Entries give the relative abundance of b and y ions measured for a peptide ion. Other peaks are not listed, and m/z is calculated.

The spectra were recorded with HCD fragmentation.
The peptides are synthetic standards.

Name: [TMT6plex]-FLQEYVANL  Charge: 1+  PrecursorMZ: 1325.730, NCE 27
377.239	110	b1
490.323	190	b2
618.381	260	b3
747.424	490	b4
836.415	10	y7
910.487	749	b5
949.499	10	y8
1009.556	999	b6
1080.593	599	b7
1194.636	360	b8

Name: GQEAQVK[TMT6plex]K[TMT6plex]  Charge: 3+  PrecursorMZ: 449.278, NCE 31
186.087	330	b2
315.130	90	b3
367.270	430	y2^2+
376.276	290	y1
386.167	20	b4
416.805	430	y3^2+
480.834	490	y4^2+
516.352	819	y5^2+
580.874	999	y6^2+

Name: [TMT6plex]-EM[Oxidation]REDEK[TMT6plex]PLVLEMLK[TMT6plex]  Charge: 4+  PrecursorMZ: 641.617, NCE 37
245.184	65	y2^2+
310.704	33	y3^2+
331.678	22	b3^2+
359.213	141	b1
376.276	999	y1
453.713	195	b5^2+
464.911	43	b7^3+
489.360	945	y2
497.262	11	b8^3+
518.234	43	b6^2+
534.957	174	b9^3+
567.980	261	b10^3+
605.674	250	b11^3+
620.400	890	y3
648.689	434	b12^3+
686.739	76	y13^3+
692.369	130	b13^3+
696.863	33	b7^2+
730.063	43	b14^3+
735.751	65	y14^3+
749.443	706	y4
764.999	130	y9^2+
801.932	98	b9^2+
829.520	315	y10^2+
851.466	130	b10^2+
862.527	467	y5
887.033	43	y11^2+
908.008	43	b11^2+
951.555	54	y12^2+
961.595	87	y6
972.529	130	b12^2+
1038.049	33	b13^2+
1094.592	65	b14^2+
1171.732	65	y8

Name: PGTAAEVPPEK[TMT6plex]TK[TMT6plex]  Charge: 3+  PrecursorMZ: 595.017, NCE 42
155.081	200	b2
256.129	190	b3
327.166	90	b4
376.276	60	y1
398.203	50	b5
417.794	80	y3^2+
477.323	50	y2
482.316	30	y4^2+
527.246	60	b6
530.842	400	y5^2+
579.368	999	y6^2+
626.314	10	b7
628.903	50	y7^2+
693.424	10	y8^2+
728.942	10	y9^2+
764.461	10	y10^2+
834.581	20	y3
963.624	20	y4
1060.677	70	y5
1157.729	80	y6